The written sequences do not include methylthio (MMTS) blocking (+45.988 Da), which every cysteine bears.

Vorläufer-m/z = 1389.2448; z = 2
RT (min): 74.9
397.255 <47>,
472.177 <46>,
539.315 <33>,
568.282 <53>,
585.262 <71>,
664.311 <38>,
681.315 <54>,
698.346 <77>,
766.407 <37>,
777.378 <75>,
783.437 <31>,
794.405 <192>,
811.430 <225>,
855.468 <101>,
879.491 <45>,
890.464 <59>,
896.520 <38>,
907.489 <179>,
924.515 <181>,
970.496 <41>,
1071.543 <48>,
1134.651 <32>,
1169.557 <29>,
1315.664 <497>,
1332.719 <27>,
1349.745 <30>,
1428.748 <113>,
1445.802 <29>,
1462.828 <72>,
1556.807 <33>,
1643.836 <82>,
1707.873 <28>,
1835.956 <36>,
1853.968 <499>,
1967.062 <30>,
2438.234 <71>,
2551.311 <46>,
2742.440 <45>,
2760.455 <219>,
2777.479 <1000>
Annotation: y3 at 397.255, NNNE internal at 472.177, PLSQL internal at 539.315, a7 at 783.437, b7-NH3 at 794.405, b7 at 811.430, y8 at 855.468, a8 at 896.520, b8-NH3 at 907.489, b8 at 924.515, y9 at 970.496, y10 at 1071.543, b10 at 1134.651, y12 at 1315.664, b12 at 1349.745, y13 at 1428.748, b13-NH3 at 1445.802, b13 at 1462.828, y14 at 1556.807, y15 at 1643.836, y17-H2O at 1835.956, y17 at 1853.968, y18 at 1967.062, y22 at 2438.234, y23 at 2551.311, prec at 2777.479
Peptide: LLINNNEIPLSQLPFTDSSGNIHIK
Estimated confidence: 0.99
Other possibilities: none close
Modified residues: none; Formula: C124H201N33O39; Calculated monoisotopic mass: 2776.4759 Da; Bonds covered: 12 of 24

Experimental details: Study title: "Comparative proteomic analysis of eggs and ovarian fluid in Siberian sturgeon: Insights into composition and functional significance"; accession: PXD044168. The material is from Acipenser baerii. Cleavage enzyme: trypsin. Run on Orbitrap Exploris 480.